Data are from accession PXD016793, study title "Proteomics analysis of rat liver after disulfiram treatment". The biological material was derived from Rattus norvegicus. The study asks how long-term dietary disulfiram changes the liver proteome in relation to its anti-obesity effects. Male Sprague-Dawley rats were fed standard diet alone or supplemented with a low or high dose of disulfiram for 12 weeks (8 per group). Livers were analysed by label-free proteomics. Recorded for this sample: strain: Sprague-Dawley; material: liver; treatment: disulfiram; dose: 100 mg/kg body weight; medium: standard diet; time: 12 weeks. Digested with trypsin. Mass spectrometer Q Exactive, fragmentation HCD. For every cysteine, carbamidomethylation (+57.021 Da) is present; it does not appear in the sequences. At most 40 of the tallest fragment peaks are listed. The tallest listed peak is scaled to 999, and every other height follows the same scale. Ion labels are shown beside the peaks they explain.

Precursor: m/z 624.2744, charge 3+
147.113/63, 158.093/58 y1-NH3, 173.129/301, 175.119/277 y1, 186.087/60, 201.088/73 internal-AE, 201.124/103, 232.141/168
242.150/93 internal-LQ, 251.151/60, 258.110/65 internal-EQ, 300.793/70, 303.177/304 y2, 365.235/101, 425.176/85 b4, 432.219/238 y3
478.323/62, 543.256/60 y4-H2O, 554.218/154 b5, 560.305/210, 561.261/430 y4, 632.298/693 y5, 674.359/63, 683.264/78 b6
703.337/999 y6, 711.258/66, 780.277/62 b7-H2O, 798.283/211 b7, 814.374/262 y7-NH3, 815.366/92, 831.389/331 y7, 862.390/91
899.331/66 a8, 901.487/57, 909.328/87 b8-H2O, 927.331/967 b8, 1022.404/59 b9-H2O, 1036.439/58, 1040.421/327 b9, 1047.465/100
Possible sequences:
* TDAHEEDELQAAEEQR - very strong
Calculated monoisotopic mass: 1869.7977 Da
Bonds covered: 12 of 15
Taxon: Rattus norvegicus
Precursor neutral mass: 1869.801 Da